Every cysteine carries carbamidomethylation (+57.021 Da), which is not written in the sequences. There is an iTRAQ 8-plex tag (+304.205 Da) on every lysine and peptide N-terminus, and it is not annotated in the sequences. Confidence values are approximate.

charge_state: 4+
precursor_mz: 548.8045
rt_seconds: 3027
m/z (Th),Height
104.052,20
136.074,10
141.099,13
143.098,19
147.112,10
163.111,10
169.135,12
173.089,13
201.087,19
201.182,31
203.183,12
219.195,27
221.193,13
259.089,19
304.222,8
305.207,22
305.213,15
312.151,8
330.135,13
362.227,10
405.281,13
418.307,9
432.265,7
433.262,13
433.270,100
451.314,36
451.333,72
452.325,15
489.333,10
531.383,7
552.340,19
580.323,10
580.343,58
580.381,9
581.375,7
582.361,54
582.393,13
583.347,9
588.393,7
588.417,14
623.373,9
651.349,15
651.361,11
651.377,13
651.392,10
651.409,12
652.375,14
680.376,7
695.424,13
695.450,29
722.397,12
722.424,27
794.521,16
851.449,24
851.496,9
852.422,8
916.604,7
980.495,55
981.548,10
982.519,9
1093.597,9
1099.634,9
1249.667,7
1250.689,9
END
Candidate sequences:
- QFAAEEISSMVLMK: 0.99
Mass error: +2.1 ppm; Explained intensity: 47%; Cleavages seen: 11 of 13; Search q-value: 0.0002; Protein: Heat shock cognate 70 kDa protein (Ahy_B06g081994, A0A444YMG7); Location: 70-83; Species: Arachis hypogaea
Identified fragments: imm M at 104.052 | internal-AE at 201.087 | whole tag at 305.213 | a1 at 405.281 | b1 at 433.270 | y1 at 451.314 | a2 at 552.340 | b2 at 580.343 | y2 at 582.361 | a3 at 623.373 | b3 at 651.377 | y3 at 695.450 | b4 at 722.424 | y4 at 794.521 | b5 at 851.449 | b6 at 980.495 | b7 at 1093.597 | y7 at 1099.634 | b9-H2O at 1249.667

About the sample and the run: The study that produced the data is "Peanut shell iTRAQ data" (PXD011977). The sample was obtained from Arachis hypogaea. Protease for the digest: trypsin. Spectrometer: TripleTOF 5600.